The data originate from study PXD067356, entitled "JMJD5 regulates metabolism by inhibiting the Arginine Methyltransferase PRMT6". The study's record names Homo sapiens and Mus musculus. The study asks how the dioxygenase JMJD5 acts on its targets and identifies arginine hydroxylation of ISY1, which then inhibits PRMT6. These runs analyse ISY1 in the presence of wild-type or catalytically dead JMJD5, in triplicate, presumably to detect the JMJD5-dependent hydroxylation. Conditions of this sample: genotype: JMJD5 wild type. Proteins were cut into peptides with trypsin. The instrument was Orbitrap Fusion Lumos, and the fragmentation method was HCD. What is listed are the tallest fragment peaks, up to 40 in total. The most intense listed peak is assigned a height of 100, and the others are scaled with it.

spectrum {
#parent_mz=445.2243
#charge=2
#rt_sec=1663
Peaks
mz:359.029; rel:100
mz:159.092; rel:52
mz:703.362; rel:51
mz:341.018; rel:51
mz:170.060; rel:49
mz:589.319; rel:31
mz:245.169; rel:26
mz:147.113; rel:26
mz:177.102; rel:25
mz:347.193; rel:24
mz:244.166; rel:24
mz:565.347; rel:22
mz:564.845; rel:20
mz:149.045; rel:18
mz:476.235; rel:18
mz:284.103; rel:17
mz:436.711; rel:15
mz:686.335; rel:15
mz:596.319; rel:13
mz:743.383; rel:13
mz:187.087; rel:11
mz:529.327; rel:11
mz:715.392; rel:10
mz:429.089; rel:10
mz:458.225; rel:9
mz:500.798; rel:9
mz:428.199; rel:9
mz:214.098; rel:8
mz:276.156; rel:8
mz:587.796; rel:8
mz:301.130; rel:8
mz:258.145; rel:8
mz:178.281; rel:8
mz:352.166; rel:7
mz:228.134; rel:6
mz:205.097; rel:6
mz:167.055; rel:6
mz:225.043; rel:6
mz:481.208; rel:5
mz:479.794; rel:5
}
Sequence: WNLEAEK
Probability: 0.99
Runners-up: none close
PTMs: none | Calculated mass: 888.4341 Da | Explained intensity: 37% | Backbone bonds with an ion: 6 of 6 | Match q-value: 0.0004 | Protein match: BRCA1-associated RING domain protein 1 (BARD1, Q99728) | Location: 218-224 | Protein's organism: Homo sapiens | Neutral mass: 888.434 Da | Residues the ladder does not order: none
Identified fragments:
| m/z | ion |
|---|---|
| 147.113 | y(1) |
| 159.092 | imm W |
| 258.145 | y(2)-H2O |
| 276.156 | y(2) |
| 284.103 | b(2)-NH3 |
| 301.130 | b(2) |
| 347.193 | y(3) |
| 436.711 | precursor-NH3^2+ |
| 458.225 | y(4)-H2O |
| 476.235 | y(4) |
| 589.319 | y(5) |
| 686.335 | y(6)-NH3 |
| 703.362 | y(6) |